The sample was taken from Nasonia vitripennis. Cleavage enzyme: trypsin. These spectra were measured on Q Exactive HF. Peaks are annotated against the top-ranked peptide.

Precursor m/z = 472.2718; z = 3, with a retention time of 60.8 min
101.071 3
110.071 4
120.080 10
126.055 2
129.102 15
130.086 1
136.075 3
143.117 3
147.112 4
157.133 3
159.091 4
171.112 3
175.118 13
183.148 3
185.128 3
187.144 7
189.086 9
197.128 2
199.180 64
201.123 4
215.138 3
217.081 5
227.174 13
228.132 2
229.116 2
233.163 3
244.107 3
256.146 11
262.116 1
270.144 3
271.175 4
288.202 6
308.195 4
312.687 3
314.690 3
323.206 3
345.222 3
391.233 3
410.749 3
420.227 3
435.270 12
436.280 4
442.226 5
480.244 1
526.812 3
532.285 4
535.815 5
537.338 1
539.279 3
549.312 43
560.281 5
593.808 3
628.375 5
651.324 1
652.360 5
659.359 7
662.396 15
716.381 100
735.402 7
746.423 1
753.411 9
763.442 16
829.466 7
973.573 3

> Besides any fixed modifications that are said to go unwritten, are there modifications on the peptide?
Nope.

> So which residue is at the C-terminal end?
It is arginine (R).

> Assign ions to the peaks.
175.118: y1 +R; 288.202: y2 +I; 435.270: y3 +F; 549.312: y4 +N; 662.396: y5 +L; 763.442: y6 +T; 973.573: y8 +PL; 535.815: y9²⁺ +P; 217.081: b2 +SE; 442.226: b4 +KP; 539.279: b5 +P; 270.144: b5²⁺; 652.360: b6 +L; 753.411: b7 +T; 271.175: y2-NH3; 532.285: y4-NH3; 746.423: y6-NH3; 526.812: y9-H2O²⁺; 735.402: b7-H2O; 189.086: a2; 308.195: internal-PPL; 323.206: internal-KPP; 120.080: imm F

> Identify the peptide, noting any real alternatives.
SEKPPLTLNFIR (99%)

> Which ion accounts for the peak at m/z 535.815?
m/z 535.815 represents y9²⁺, namely the last 9 residues (PPLTLNFIR), charge 2+.

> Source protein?
Acyl carrier protein (100115043, A0A7M6W5Q3), residues 96 to 107.

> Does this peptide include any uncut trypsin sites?
No site was missed.

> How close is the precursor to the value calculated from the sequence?
The expected m/z is 472.2733, making the error -3.1 ppm.